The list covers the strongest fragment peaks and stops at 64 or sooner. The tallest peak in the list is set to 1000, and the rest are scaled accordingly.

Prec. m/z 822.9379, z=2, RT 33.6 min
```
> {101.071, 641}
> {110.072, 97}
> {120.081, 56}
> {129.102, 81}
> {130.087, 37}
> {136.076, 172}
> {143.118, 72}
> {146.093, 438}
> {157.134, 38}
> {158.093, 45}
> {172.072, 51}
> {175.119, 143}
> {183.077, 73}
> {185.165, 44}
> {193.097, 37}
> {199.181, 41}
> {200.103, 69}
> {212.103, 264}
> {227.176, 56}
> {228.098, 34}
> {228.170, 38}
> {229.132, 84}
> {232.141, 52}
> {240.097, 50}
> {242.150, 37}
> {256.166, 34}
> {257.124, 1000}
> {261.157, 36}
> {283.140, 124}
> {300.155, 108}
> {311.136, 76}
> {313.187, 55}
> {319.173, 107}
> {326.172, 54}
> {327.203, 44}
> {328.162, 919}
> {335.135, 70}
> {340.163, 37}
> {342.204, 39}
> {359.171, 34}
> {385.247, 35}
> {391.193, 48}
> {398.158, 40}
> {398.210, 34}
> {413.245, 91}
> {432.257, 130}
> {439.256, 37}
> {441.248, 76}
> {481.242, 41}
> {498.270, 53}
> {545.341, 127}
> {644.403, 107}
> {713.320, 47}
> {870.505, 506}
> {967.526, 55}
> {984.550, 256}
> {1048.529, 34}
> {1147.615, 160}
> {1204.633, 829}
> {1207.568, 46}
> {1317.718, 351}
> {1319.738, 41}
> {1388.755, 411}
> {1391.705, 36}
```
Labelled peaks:
257.124	b2
328.162	b3
1204.633	y11
101.071	a1
870.505	y8
1388.755	y13
1317.718	y12
212.103	internal NP
984.550	y9
136.076	immonium Y
1147.615	y10
175.119	y1
432.257	y4
545.341	y5
644.403	y6
319.173	y3
229.132	a2
311.136	b3-NH3
441.248	b4
335.135	internal GYN
200.103	internal QA
227.176	internal IL
967.526	y9-NH3
313.187	internal QAI
326.172	internal PEV
498.270	b5
232.141	y2
240.097	b2-NH3
158.093	y1-NH3
199.181	internal IL-CO
481.242	b5-NH3
342.204	internal EVI
242.150	internal AIG
439.256	internal PEVI
Likeliest peptide: [Carbamidomethyl]-AQAIGYNPEVILSGR
Certainty: 0.65
Measured neutral mass: 1643.861 Da

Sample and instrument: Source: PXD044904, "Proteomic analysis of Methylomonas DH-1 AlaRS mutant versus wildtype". The sample was prepared from Methylomonas sp. Sample conditions: strain: DH-1; material: cells; medium: nitrate mineral salts medium with 20% methane. Digestion was done with trypsin. Precursors were fragmented using HCD; instrument: Q Exactive Plus.